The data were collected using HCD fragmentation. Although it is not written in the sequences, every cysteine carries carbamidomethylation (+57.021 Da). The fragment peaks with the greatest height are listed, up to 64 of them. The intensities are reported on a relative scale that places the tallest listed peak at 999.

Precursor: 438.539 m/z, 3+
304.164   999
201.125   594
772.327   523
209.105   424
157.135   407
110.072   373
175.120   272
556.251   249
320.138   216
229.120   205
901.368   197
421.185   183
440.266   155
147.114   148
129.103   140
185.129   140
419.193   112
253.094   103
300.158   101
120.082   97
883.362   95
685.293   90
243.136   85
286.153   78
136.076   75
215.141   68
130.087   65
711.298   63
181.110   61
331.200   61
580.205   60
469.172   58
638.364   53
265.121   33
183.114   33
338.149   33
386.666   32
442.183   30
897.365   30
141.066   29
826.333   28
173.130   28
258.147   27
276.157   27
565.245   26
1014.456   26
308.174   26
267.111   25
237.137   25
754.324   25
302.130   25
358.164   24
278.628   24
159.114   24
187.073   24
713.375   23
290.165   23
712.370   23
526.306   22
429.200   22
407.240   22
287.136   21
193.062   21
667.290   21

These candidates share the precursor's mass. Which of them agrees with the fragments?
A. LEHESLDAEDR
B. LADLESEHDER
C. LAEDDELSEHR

LADLESEHDER, choice B.

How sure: near certain
Matched peaks:
Imm-H 110.072
a2 157.135
y1 175.120
b2 185.129
int(AD) 187.073
int(DL-CO) 201.125
int(LE-CO) 215.141
int(DL) 229.120
int(LE) 243.136
int(HD) 253.094
int(EH) 267.111
y4++ 278.628
y2-H2O 286.153
y2-NH3 287.136
b3 300.158
y2 304.164
int(DLE) 358.164
y6++ 386.666
y3 419.193
int(ADLE) 429.200
y7-H2O++ 442.183
int(SEHD) 469.172
y4 556.251
y9++ 565.245
y5-H2O 667.290
y5 685.293
y6 772.327
y7-H2O 883.362
y7 901.368
y8 1014.456